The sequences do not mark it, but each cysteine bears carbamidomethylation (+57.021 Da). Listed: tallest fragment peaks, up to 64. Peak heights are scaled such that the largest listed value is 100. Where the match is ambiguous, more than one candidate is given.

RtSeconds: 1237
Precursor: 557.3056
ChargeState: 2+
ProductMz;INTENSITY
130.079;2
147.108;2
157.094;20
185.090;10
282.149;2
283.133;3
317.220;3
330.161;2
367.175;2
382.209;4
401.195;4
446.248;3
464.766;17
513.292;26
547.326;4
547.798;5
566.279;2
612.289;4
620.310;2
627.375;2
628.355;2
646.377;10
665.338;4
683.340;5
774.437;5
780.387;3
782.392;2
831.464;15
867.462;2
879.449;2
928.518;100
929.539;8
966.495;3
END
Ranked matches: {"SPPGQVTEAVK at M+1": "90%"}
PTMs: none | Formula: C48H81N13O17 | Theoretical neutral mass: 1111.5873 Da | Share of listed intensity explained: 83% | Measured neutral mass: 1112.597 Da (M+1 peak) | Residues the ladder does not order: A9-V10
Peak identities: y9+ at 928.518, y10++ at 513.292, a2+ at 157.094, y9++ at 464.766, y8+ at 831.464, b2+ at 185.090, y6+ at 646.377, y7+ at 774.437, precursor-H2O++ at 547.798, PGQV internal at 382.209, y5+ at 547.326, y3+ at 317.220, y4+ at 446.248, b10+ at 966.495, y1+ at 147.108, b3+ at 282.149, b6+ at 566.279, y6-H2O+ at 628.355

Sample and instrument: Enzyme used for proteolysis: trypsin.